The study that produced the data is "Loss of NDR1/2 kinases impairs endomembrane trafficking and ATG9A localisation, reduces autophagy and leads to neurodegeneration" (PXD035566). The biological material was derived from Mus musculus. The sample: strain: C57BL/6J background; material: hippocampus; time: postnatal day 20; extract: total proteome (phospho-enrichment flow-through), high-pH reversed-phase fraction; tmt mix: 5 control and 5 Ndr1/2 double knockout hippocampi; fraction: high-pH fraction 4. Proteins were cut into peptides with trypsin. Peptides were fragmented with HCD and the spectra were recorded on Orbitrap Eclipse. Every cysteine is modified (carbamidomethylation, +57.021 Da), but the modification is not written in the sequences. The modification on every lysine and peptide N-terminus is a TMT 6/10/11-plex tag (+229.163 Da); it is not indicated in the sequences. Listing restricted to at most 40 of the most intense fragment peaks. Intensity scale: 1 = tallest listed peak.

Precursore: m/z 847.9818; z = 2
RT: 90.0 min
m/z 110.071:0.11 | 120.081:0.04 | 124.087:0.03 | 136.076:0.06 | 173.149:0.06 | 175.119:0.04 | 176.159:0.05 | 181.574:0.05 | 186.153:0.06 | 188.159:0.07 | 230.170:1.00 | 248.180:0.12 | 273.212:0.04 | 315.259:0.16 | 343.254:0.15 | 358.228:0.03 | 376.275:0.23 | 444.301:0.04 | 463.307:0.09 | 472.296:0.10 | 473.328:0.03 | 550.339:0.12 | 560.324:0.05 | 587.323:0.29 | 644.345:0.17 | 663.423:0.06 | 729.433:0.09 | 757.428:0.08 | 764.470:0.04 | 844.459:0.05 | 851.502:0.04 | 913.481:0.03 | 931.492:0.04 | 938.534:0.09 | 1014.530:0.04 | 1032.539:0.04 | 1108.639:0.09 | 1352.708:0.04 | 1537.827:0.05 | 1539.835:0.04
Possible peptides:
- IEDGISSTLSSK (prob. 99%)
Modified residues: only the fixed ones
Molecular formula: C67[13C]8H129N15[15N]2O26
Theoretical neutral mass: 1693.9504 Da
Explained intensity: 77%
Cleavages seen: 11 of 11
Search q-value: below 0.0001
Observed mass: 1693.949 Da
Annotated peaks: 230.17 whole tag | 315.26 a1 | 343.25 b1 | 376.28 y1 | 444.30 a2 | 463.31 y2 | 472.30 b2 | 550.34 y3 | 587.32 b3 | 644.35 b4 | 663.42 y4 | 729.43 a5 | 757.43 b5 | 764.47 y5 | 844.46 b6 | 851.50 y6 | 913.48 b7-H2O | 931.49 b7 | 938.53 y7 | 1014.53 b8-H2O | 1032.54 b8 | 1108.64 y9 | 1352.71 y11